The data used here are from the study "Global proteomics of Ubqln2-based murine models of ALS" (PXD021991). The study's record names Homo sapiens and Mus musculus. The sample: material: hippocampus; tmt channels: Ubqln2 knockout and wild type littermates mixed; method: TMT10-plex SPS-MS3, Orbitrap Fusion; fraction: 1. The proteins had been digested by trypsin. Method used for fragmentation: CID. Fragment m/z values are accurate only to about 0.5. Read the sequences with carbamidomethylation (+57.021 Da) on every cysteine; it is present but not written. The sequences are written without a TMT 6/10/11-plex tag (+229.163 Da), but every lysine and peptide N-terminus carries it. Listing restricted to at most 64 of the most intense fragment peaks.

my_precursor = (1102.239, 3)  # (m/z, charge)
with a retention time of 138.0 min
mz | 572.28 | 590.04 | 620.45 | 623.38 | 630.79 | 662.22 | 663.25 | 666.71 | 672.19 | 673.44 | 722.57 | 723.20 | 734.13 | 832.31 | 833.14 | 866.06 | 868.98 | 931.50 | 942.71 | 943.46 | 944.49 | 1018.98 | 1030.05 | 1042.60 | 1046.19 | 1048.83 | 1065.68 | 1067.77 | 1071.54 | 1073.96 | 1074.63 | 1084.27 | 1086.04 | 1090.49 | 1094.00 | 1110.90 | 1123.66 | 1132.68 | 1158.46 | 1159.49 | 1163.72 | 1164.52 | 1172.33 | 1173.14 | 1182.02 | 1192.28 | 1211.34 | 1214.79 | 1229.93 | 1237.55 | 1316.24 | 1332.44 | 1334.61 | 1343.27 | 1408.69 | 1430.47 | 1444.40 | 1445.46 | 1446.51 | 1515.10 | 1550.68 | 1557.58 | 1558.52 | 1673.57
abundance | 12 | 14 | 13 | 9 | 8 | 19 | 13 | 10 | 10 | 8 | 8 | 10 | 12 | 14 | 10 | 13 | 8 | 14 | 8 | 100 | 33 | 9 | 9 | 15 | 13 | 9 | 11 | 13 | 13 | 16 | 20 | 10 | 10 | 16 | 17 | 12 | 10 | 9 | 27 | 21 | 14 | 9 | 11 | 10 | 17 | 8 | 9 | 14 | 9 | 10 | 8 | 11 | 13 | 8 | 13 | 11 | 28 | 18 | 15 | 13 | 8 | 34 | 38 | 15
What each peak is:
943.46	y6
1071.54	y7
1158.46	y8
672.19	y11++
1430.47	y12
662.22	b4
832.31	b6
630.79	b10++
722.57	b12++
1557.58	b13
1073.96	b20++
1229.93	b23++
1343.27	b25++
833.14	b6 13C
944.49	y6 13C
1159.49	y8 13C
1558.52	b13 13C
Proposed peptides:
#1 FADVGLGENQALLDSDSGGASQPLLEDK	90%
Monoisotopic mass: 3303.6876 Da; Share of listed intensity explained: 40%; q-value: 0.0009; Residues the ladder does not order: F1-V4, G5-L6, G7-Q10, A11-L12, D14-D16, G18-A20, E26-K28